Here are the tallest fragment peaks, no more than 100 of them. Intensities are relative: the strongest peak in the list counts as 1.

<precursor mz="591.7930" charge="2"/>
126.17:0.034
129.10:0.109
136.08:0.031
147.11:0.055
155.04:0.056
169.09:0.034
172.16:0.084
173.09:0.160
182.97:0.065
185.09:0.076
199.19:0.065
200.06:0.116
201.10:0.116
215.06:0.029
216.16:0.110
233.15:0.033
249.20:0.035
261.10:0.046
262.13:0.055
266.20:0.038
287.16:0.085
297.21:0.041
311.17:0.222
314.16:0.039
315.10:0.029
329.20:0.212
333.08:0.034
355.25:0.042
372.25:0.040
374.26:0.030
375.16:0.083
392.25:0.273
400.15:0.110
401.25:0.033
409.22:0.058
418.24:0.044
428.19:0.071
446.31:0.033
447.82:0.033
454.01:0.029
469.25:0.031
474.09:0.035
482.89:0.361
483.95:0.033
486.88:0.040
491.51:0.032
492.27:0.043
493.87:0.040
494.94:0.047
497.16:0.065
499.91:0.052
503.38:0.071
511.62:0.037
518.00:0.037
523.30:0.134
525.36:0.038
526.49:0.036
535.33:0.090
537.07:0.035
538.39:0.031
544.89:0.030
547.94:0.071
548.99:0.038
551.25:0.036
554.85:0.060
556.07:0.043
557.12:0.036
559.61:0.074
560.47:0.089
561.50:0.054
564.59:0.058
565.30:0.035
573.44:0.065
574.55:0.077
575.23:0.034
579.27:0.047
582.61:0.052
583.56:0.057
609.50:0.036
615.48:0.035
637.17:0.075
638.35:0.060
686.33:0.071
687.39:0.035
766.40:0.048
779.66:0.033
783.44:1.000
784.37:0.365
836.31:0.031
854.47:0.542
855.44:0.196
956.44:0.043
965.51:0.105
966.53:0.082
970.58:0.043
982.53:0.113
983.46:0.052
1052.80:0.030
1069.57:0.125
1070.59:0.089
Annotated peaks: 147.11 -> y1; 262.13 -> y2; 409.22 -> y3; 523.30 -> y4; 686.33 -> y5; 783.44 -> y6; 854.47 -> y7; 982.53 -> y8; 1069.57 -> y9; 535.33 -> y9++; 201.10 -> b2; 329.20 -> b3; 400.15 -> b4; 129.10 -> y1-H2O; 766.40 -> y6-NH3; 965.51 -> y8-NH3; 482.89 -> y8-H2O++; 311.17 -> b3-H2O; 173.09 -> a2; 372.25 -> a4; 392.25 -> y3-NH3 or y6++; 136.08 -> immonium Y; 401.25 -> b4 M+1; 687.39 -> y5 M+1; 784.37 -> y6 M+1; 855.44 -> y7 M+1; 966.53 -> y8-NH3 M+1; 983.46 -> y8 M+1; 1070.59 -> y9 M+1
Putative peptide: LSQAPYNFDK - 99%
Mods: none
Chemical formula: C54H79N13O17
Error: -0.2 ppm
Matched intensity: 59%
Bonds covered: 9 of 9
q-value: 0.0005
Protein's organism: Ruminiclostridium cellulolyticum
Observed mass: 1181.571 Da
Specificity: one end was not made by the enzyme

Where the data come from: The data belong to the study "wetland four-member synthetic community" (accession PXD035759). Recorded for this sample: organism: Ruminiclostridium cellulolyticum + Desulfovibrio vulgaris + Methanospirillum hungatei + Methanosaeta concilii; strain: H10 + Hildenborough + JF-1 + GP6; material: cells (quad-culture cell pellet); medium: modified VM medium with 10 g/L cellulose. Proteins were subjected to digestion with trypsin. Tandem mass spectra were obtained on LTQ Orbitrap Elite by means of HCD fragmentation. Low-resolution MS/MS; allow 0.5 m/z on fragment masses.